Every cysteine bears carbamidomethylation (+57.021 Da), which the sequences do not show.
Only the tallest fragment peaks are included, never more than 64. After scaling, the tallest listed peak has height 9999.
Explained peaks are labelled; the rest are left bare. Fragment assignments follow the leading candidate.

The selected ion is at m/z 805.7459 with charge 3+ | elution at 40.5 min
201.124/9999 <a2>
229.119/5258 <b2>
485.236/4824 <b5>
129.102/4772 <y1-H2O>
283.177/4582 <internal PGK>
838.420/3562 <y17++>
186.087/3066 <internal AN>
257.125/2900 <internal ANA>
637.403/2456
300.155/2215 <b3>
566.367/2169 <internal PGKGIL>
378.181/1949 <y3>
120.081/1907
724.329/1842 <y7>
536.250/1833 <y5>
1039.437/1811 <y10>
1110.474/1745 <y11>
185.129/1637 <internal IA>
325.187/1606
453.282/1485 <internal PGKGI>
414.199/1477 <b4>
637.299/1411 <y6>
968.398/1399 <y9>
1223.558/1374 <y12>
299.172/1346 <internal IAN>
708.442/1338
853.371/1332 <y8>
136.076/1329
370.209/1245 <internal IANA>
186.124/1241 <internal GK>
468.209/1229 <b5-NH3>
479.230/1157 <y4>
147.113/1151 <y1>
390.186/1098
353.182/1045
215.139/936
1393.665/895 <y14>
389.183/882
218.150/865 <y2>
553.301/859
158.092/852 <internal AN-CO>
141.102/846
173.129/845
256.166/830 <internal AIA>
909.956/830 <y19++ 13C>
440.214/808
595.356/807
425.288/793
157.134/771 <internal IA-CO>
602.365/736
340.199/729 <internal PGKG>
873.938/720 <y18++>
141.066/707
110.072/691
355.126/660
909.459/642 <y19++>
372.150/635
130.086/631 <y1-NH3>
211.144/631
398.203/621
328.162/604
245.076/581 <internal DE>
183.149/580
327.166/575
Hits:
1) DIANAIAAPGKGILAADESTGTCAK: 99%
Modified residues: only the fixed ones; Monoisotopic mass: 2414.2111 Da; Precursor mass error: +2.0 ppm; Explained intensity: 77%; Backbone bonds with an ion: 20 of 24; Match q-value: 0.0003; Source protein: Fructose-bisphosphate aldolase (A0A1I8GQU2); Protein's organism: Macrostomum lignano; Precursor neutral mass: 2414.216 Da

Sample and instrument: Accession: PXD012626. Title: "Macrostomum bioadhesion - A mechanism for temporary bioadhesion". The biological material was derived from Macrostomum lignano. Recorded for this sample: strain: DV1. Protease for the digest: trypsin. MS/MS on Q Exactive, fragmentation by HCD.